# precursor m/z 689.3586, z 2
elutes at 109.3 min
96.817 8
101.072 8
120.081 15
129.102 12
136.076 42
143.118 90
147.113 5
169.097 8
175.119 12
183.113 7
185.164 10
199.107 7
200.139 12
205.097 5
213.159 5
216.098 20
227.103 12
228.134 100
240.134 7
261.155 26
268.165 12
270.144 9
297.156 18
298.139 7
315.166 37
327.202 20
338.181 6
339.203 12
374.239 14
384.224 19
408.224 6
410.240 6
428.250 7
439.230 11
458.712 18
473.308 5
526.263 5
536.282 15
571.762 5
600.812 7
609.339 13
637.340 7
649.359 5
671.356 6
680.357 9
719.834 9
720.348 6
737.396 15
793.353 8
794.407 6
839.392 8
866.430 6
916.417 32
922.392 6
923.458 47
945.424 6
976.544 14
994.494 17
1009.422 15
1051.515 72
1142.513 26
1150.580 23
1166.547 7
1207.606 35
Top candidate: [+57.0215]-LGVGAGEQGLTYR (highly likely)
Modified residues: carbamidomethylation on the N-terminus | Molecular formula: C59H96N18O20 | Bonds covered: 11 of 12 | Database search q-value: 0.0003 | Neutral mass: 1376.703 Da | Residues whose order the peaks leave open: G9-L10
What each peak is: 228.134 [b2], 143.118 [a1], 1051.515 [y10], 923.458 [y8], 136.076 [immonium Y], 1207.606 [y12], 1150.580 [y11], 327.202 [b3], 384.224 [b4], 994.494 [y9], 737.396 [y6], 609.339 [y5], 200.139 [a2], 175.119 [y1], 439.230 [y3], 680.357 [parent-H2O^2+], 101.072 [immonium Q], 866.430 [y7], 338.181 [y2], 526.263 [y10^2+]

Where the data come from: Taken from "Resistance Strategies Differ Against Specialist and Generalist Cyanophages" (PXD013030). Sample conditions: organism: Synechococcus; treatment: cyanophage infection. The protein sample was treated with trypsin for digestion. Note that the data were acquired on Q Exactive with HCD fragmentation.